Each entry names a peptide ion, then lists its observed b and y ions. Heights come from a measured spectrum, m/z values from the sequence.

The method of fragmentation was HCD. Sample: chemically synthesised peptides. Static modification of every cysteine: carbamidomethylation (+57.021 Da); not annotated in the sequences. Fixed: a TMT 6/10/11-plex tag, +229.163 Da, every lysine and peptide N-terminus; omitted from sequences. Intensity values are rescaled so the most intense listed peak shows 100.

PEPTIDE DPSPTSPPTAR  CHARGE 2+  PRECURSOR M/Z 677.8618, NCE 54
BEGIN PEAKS
175.1190 = 52.0 (y1)
246.1561 = 11.0 (y2)
271.1583 = 2.0 (y5²⁺)
345.1971 = 100.0 (b1)
442.2499 = 9.0 (b2)
444.2565 = 6.0 (y4)
529.2819 = 31.0 (b3)
541.3093 = 13.0 (y5)
628.3413 = 3.0 (y6)
727.3824 = 2.0 (b5)
729.3890 = 2.0 (y7)
814.4144 = 1.0 (b6)
826.4418 = 1.0 (y8)
1010.5266 = 2.0 (y10)
END PEAKS

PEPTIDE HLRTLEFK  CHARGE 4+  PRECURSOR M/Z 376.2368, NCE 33
BEGIN PEAKS
184.1182 = 3.0 (b1²⁺)
212.8096 = 1.0 (b3³⁺)
246.4922 = 4.0 (b4³⁺)
262.1757 = 2.0 (y2²⁺)
284.1869 = 2.0 (b5³⁺)
318.7108 = 8.0 (b3²⁺)
327.2010 = 4.0 (b6³⁺)
367.2291 = 4.0 (b1)
369.2346 = 17.0 (b4²⁺)
376.2757 = 100.0 (y1)
425.7767 = 21.0 (b5²⁺)
490.2979 = 33.0 (b6²⁺)
523.3442 = 12.0 (y2)
END PEAKS

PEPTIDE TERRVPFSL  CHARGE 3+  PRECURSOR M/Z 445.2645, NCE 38
BEGIN PEAKS
132.1019 = 100.0 (y1)
219.1339 = 73.1 (y2)
308.6844 = 11.5 (b3²⁺)
331.2179 = 15.4 (b1)
386.7350 = 57.7 (b4²⁺)
436.2692 = 7.7 (b5²⁺)
437.7665 = 34.6 (y7²⁺)
460.2605 = 34.6 (b2)
463.2551 = 15.4 (y4)
484.7956 = 15.4 (b6²⁺)
502.2878 = 3.8 (y8²⁺)
558.3298 = 19.2 (b7²⁺)
601.8458 = 3.8 (b8²⁺)
616.3616 = 3.8 (b3)
END PEAKS

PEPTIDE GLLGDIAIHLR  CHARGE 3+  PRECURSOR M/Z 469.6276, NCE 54
BEGIN PEAKS
175.1190 = 71.0 (y1)
213.1346 = 20.0 (y3²⁺)
287.1917 = 97.0 (b1)
288.2030 = 38.0 (y2)
400.2757 = 100.0 (b2)
425.2619 = 26.0 (y3)
513.3598 = 21.0 (b3)
538.3460 = 9.0 (y4)
570.3813 = 17.0 (b4)
609.3831 = 11.0 (y5)
685.4082 = 50.0 (b5)
END PEAKS

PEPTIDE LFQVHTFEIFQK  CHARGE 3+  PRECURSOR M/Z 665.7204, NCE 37
BEGIN PEAKS
326.2050 = 1.0 (y3²⁺)
343.2543 = 9.0 (b1)
376.2757 = 43.0 (y1)
427.7579 = 54.0 (b5²⁺)
478.2818 = 61.0 (b6²⁺)
490.3227 = 15.0 (b2)
504.3343 = 49.0 (y2)
551.8160 = 13.0 (b7²⁺)
616.3373 = 67.0 (b8²⁺)
618.3813 = 81.0 (b3)
639.8558 = 3.0 (y8²⁺)
651.4027 = 92.0 (y3)
672.8793 = 10.0 (b9²⁺)
717.4497 = 100.0 (b4)
746.4135 = 3.0 (b10²⁺)
764.4868 = 41.0 (y4)
854.5086 = 13.0 (b5)
893.5294 = 31.0 (y5)
955.5563 = 2.0 (b6)
1040.5978 = 28.0 (y6)
1141.6455 = 20.0 (y7)
1231.6672 = 3.0 (b8)
1278.7043 = 3.0 (y8)
1344.7513 = 1.0 (b9)
END PEAKS

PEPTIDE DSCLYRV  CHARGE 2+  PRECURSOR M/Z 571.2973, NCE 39
BEGIN PEAKS
118.0863 = 7.0 (y1)
274.1874 = 8.0 (y2)
345.1971 = 46.0 (b1)
432.2292 = 15.0 (b2)
437.2507 = 5.0 (y3)
512.7578 = 14.0 (b6²⁺)
550.3348 = 4.0 (y4)
592.2598 = 100.0 (b3)
705.3439 = 55.0 (b4)
710.3654 = 2.0 (y5)
797.3975 = 42.0 (y6)
868.4072 = 14.0 (b5)
END PEAKS

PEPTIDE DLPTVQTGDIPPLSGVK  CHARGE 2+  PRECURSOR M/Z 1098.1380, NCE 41
BEGIN PEAKS
345.1971 = 100.0 (b1)
376.2757 = 22.0 (y1)
458.2812 = 34.0 (b2)
475.3441 = 5.0 (y2)
532.3656 = 10.0 (y3)
555.3340 = 9.0 (b3)
619.3976 = 13.0 (y4)
656.3817 = 19.0 (b4)
732.4817 = 3.0 (y5)
755.4501 = 8.0 (b5)
770.4508 = 1.0 (y13²⁺)
829.5345 = 12.0 (y6)
883.5087 = 5.0 (b6)
926.5872 = 20.0 (y7)
1039.6713 = 1.0 (y8)
1156.6047 = 7.0 (b9)
END PEAKS